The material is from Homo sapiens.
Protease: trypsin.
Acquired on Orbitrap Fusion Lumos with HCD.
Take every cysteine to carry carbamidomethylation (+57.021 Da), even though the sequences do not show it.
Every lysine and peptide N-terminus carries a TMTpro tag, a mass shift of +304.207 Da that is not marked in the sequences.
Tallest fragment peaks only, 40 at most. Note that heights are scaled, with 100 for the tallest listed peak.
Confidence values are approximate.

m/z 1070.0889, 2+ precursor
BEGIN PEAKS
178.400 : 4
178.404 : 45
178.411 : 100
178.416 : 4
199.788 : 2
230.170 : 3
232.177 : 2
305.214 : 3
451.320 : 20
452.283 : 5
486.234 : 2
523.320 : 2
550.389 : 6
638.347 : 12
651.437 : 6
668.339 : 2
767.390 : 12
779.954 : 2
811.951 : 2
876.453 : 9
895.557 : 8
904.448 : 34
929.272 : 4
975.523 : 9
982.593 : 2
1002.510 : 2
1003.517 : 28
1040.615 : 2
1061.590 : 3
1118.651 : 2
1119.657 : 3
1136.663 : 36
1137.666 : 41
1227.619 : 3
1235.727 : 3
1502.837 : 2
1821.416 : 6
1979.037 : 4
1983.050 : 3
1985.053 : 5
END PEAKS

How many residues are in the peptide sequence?
Peptide length = 14 residues.

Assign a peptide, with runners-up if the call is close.
FADEHVPGSPFTVK - confident, 99%

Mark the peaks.
cleaved tag (305.214), y1 (451.320), b1 (452.283), internal PGSPF (486.234), b2 (523.320), y2 (550.389), b3 (638.347), y3 (651.437), b4 (767.390), a5 (876.453), y5 (895.557), b5 (904.448), a6 (975.523), y6 (982.593), b6 (1003.517), y8-18 (1118.651), y8-18 iso1 (1119.657), y8 (1136.663), y8 iso1 (1137.666), y9 (1235.727)

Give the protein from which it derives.
Filamin-B (FLNB, O75369), residues 2075 to 2088.

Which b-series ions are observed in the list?
b1, b2, b3, b4, b5 and b6.

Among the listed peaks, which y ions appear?
y1, y2, y3, y5, y6, y8 and y9.